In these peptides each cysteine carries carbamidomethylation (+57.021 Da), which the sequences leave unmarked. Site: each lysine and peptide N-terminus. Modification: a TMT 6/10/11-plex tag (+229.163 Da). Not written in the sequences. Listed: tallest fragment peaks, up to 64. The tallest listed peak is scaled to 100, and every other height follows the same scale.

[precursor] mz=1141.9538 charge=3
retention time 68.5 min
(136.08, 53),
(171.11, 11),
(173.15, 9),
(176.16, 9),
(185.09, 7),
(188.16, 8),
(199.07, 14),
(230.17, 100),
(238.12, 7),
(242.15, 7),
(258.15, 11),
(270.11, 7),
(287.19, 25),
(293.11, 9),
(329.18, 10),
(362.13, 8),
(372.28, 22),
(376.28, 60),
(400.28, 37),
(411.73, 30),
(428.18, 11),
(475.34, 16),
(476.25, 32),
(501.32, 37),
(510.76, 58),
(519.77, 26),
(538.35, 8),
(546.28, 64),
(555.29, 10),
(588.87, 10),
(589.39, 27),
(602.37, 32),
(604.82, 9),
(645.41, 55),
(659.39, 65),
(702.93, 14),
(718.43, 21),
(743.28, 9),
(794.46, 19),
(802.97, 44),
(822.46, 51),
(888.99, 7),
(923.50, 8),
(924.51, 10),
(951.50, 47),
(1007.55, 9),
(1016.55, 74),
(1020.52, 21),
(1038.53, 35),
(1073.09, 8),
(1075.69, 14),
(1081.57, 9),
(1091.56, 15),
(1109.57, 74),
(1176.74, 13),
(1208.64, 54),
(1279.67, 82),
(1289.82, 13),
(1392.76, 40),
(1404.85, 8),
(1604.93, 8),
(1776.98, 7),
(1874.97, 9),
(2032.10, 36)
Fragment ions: 376.28 -> y1; 475.34 -> y2; 589.39 -> y3; 718.43 -> y4; 1075.69 -> y5; 538.35 -> y5²⁺; 1176.74 -> y6; 588.87 -> y6²⁺; 1289.82 -> y7; 645.41 -> y7²⁺; 1404.85 -> y8; 702.93 -> y8²⁺; 1604.93 -> y10; 802.97 -> y10²⁺; 1776.98 -> y12; 888.99 -> y12²⁺; 924.51 -> y13²⁺; 2032.10 -> y15; 1016.55 -> y15²⁺; 1073.09 -> y16²⁺; 287.19 -> b1; 400.28 -> b2; 501.32 -> b3; 602.37 -> b4; 659.39 -> b5; 822.46 -> b6; 951.50 -> b7; 1038.53 -> b8; 1109.57 -> b9; 1208.64 -> b10; 1279.67 -> b11; 1392.76 -> b12; 794.46 -> y10-NH3²⁺; 1007.55 -> y15-H2O²⁺; 1020.52 -> b8-H2O; 1091.56 -> b9-H2O; 372.28 -> a2; 923.50 -> a7; 1081.57 -> a9; 171.11 -> internal AV; 185.09 -> internal PS; 242.15 -> internal AVA; 258.15 -> internal SAV; 293.11 -> internal YE; 329.18 -> internal SAVA; 428.18 -> internal PSAGD; 136.08 -> immonium Y; 230.17 -> cleaved tag
Proposed peptide: GLTTGYESAVAIPSAGDAEDLTKENVK [confident, 99%]
Intensity explained: 81%
Bonds covered: 23 of 26
From protein: Photosystem II extrinsic protein O (psbO, P11472)
Protein positions: 191-217
Measured neutral mass: 3422.840 Da
Residues the ladder does not order: P13-S14, G16-D17, A18-E19

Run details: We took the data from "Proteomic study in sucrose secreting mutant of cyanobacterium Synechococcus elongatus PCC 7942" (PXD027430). organism=Synechococcus elongatus PCC 7942 = FACHB-805. Sample conditions: strain: PCC 7942. Digestion of the proteins employed trypsin. Instrument for these spectra: Q Exactive HF.